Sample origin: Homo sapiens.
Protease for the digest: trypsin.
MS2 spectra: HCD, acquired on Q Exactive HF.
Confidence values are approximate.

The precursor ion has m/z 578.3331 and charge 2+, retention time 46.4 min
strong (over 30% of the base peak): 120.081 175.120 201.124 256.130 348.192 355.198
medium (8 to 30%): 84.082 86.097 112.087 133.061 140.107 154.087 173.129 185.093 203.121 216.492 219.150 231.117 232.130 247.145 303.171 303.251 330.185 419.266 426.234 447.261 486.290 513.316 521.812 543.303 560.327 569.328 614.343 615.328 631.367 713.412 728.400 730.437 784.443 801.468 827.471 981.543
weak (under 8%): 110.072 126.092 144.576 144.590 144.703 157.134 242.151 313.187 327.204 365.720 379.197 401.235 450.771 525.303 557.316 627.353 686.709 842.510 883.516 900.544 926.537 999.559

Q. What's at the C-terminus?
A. That is arginine (R).

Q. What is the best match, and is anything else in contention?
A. (+42.01)-AAAVAVAAASRR (99%)

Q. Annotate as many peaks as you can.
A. 175.120: y1 | 560.327: y5 | 631.367: y6 | 730.437: y7 | 365.720: y7++ | 801.468: y8 | 401.235: y8++ | 900.544: y9 | 450.771: y9++ | 486.290: y10++ | 521.812: y11++ | 185.093: b2 | 256.130: b3 | 355.198: b4 | 426.234: b5 | 525.303: b6 | 981.543: b11 | 543.303: y5-NH3 | 614.343: y6-NH3 | 713.412: y7-NH3 | 784.443: y8-NH3 | 883.516: y9-NH3 | 327.204: a4 | 569.328: precursor-H2O++ | 242.151: int AAV | 313.187: int AAVA | 112.087: imm. R-NH3